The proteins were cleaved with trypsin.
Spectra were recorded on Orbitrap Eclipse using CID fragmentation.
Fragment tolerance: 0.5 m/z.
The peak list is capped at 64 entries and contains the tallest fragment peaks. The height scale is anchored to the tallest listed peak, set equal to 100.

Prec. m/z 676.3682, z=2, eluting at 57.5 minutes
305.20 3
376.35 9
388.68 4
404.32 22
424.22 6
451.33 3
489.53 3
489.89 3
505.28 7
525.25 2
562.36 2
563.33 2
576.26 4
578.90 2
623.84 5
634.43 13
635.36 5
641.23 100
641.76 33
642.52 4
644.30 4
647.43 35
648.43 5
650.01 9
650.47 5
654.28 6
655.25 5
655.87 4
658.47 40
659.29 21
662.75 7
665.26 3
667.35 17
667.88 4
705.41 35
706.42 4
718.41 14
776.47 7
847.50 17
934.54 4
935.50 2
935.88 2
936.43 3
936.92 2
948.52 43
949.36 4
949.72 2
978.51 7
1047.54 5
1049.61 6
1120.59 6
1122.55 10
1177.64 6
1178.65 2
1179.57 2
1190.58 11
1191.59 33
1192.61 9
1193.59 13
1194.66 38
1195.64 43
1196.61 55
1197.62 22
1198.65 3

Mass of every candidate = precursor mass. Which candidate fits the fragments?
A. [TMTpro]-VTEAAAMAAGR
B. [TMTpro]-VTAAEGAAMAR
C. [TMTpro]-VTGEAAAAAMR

Best fit: A
Matched b and y ions per candidate: 15 for A, 11 for B and 7 for C.

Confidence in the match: firm, 99%
Annotated peaks:
- 376.35: a1
- 404.32: b1
- 424.22: y9^2
- 576.26: y6
- 634.43: b3
- 635.36: b3 13C
- 647.43: y7
- 648.43: y7 13C
- 667.35: parent-H2O^2
- 705.41: b4
- 706.42: b4 13C
- 718.41: y8
- 776.47: b5
- 847.50: b6 or y9
- 948.52: y10
- 949.36: y10 13C
- 978.51: b7
- 1049.61: b8
- 1120.59: b9
- 1177.64: b10
- 1178.65: b10 13C